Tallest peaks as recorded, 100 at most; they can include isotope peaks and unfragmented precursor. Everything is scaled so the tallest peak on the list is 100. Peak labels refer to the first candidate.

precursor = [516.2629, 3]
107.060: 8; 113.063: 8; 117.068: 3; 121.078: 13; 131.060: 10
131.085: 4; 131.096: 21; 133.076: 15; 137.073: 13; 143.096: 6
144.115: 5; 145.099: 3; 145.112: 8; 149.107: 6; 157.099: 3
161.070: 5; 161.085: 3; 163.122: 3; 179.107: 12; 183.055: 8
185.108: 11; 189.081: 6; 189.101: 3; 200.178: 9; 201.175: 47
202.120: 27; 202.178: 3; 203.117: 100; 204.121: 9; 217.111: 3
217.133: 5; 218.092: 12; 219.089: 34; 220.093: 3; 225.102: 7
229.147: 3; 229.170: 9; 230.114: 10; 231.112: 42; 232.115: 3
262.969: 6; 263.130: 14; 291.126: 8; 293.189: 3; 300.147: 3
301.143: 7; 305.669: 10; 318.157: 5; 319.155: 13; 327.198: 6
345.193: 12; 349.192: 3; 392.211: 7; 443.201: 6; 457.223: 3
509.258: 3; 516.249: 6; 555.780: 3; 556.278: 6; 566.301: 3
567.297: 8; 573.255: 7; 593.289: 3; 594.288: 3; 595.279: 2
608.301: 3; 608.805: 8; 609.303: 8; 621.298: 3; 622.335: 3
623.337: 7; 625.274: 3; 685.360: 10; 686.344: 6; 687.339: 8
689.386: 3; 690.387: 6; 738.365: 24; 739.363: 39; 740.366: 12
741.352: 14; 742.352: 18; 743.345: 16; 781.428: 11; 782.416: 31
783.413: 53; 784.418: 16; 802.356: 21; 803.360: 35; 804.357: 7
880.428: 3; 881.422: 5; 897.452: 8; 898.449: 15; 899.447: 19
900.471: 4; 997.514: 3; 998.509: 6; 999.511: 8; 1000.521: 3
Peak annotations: nothing assigned
Top candidate: unassigned
Neutral mass: 1545.767 Da

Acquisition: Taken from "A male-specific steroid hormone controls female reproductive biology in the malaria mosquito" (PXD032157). Origin (species): Anopheles gambiae str. PEST. Enzymatic digestion was performed using trypsin. Note that the data were acquired on Q Exactive HF with HCD fragmentation.